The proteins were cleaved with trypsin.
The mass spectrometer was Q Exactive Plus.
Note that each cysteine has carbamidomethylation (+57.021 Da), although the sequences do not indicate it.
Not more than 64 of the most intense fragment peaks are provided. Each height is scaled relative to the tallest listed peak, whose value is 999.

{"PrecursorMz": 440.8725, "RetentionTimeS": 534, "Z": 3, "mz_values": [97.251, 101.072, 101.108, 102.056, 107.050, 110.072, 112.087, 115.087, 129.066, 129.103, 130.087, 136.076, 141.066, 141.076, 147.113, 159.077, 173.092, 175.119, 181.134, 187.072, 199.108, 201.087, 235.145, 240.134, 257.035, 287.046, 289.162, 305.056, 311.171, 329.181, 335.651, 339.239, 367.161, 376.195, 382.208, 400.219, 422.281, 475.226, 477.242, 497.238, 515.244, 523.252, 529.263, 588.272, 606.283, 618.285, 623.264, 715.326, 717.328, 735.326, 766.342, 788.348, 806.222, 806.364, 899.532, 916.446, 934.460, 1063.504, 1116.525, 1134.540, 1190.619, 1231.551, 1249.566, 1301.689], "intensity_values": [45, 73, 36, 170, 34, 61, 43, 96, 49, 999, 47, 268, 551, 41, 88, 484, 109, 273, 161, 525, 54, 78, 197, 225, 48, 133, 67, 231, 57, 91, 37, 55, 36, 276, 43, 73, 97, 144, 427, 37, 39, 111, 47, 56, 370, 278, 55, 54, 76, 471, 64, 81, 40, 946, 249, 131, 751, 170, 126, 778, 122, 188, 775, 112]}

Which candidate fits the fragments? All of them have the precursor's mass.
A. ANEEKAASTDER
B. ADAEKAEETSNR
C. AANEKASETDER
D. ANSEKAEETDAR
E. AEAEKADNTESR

Answer: B, ADAEKAEETSNR.

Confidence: confident, 99%
Fragment matches:
- imm K, 101.108
- imm E, 102.056
- imm R-NH3, 112.087
- a2, 159.077
- int AE-CO, 173.092
- y1, 175.119
- b2, 187.072
- int AE, 201.087
- y2, 289.162
- int AEK-H2O, 311.171
- int AEK, 329.181
- y3, 376.195
- int AEKA, 400.219
- y4, 477.242
- b5-H2O, 497.238
- b5, 515.244
- y9-H2O²⁺, 523.252
- y5-H2O, 588.272
- y5, 606.283
- b7, 715.326
- y6, 735.326
- y7-H2O, 788.348
- y7, 806.364
- y8-H2O, 916.446
- y8, 934.460
- y9, 1063.504
- y10-H2O, 1116.525
- y10, 1134.540
- y11-H2O, 1231.551
- y11, 1249.566